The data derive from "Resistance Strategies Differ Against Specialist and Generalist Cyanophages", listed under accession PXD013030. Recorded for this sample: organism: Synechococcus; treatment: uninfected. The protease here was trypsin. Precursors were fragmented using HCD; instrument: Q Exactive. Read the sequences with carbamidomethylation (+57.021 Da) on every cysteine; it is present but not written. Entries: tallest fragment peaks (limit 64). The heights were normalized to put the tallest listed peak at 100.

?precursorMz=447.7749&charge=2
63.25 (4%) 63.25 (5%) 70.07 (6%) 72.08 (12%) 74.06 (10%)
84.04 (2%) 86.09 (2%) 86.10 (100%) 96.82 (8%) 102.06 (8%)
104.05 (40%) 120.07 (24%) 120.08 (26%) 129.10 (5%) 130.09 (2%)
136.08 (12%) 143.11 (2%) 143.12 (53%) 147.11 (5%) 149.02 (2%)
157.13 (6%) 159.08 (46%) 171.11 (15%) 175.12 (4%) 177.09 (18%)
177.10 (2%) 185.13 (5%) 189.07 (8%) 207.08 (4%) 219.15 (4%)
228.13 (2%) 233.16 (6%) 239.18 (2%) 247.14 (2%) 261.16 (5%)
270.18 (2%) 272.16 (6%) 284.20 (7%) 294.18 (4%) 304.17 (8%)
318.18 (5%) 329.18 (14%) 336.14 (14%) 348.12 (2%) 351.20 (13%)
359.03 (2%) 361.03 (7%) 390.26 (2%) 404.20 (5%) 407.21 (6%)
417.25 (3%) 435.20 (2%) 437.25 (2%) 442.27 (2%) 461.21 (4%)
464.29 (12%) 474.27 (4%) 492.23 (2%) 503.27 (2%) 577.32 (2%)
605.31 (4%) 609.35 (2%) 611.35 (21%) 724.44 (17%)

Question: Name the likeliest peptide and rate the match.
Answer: GLIFLGFK, probability 0.99

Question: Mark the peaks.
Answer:
immonium L/I 86.10
immonium F 120.08
y(1)-H2O 129.10
y(1)-NH3 130.09
a(2) 143.12
y(1) 147.11
b(2) 171.11
internal IF-CO 233.16
internal IF 261.16
b(3) 284.20
y(2) 294.18
internal FLG 318.18
y(3) 351.20
y(4) 464.29
y(5) 611.35
y(6) 724.44

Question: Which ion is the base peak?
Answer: m/z 86.10 corresponds to immonium L/I, i.e. the immonium ion of leucine or isoleucine.

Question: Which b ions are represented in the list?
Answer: b2 and b3.

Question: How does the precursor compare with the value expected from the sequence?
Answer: A theoretical m/z of 447.7760 puts the error at -2.5 ppm.

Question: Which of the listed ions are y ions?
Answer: y1, y2, y3, y4, y5 and y6.